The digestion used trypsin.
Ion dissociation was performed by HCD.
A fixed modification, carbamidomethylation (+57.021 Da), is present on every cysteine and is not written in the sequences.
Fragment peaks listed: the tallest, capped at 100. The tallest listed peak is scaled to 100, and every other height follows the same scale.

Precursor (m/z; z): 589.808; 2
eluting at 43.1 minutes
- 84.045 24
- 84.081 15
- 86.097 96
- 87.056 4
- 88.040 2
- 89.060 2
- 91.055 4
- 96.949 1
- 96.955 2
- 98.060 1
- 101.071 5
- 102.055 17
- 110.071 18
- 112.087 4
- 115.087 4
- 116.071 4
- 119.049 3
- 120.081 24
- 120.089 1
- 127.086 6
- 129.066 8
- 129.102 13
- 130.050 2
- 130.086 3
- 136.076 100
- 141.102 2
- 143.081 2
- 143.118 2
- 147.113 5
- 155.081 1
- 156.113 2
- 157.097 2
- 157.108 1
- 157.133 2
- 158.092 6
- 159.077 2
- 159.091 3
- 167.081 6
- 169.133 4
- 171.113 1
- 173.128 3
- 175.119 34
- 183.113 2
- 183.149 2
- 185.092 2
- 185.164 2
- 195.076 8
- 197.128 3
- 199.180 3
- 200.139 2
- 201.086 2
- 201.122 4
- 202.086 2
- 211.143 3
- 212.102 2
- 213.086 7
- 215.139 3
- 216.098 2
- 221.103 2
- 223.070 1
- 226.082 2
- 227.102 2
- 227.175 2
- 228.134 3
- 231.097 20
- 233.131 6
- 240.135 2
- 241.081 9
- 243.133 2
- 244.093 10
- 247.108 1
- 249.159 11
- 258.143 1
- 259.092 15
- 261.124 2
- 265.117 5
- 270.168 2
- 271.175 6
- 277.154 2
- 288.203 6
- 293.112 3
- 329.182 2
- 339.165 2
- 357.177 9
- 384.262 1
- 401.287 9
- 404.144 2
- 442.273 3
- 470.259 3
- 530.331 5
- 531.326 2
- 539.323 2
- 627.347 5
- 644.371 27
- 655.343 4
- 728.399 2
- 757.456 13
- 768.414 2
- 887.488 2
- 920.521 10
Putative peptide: EEYINELIR
Est. probability: 0.99
Modified residues: none
Theoretical neutral mass: 1177.5979 Da
Explained intensity: 67%
Backbone bonds with an ion: 7 of 8
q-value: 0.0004
Observed mass: 1177.601 Da
Annotated peaks:
y(1)	175.119
y(2)	288.203
y(3)	401.287
y(4)	530.331
y(5)	644.371
y(6)	757.456
y(7)	920.521
b(2)	259.092
y(1)-H2O	157.108
y(1)-NH3	158.092
y(2)-NH3	271.175
y(3)-NH3	384.262
y(5)-NH3	627.347
b(2)-H2O	241.081
b(3)-H2O	404.144
a(1)	102.055
a(2)	231.097
int(LI-CO)	199.180
int(IN-CO)	200.139
int(EL-CO)	215.139
int(NE-CO)	216.098
int(NE-H2O)	226.082
int(LI)	227.175
int(IN)	228.134
int(EL)	243.133
int(NE)	244.093
int(YI-CO)	249.159
int(EY-CO)	265.117
int(YI)	277.154
int(EY)	293.112
int(INE-H2O)	339.165
int(INE)	357.177
int(INEL)	470.259
Imm-E-H2O	84.045
Imm-L/I	86.097
Imm-N	87.056
Imm-R-NH3	112.087
Imm-Y	136.076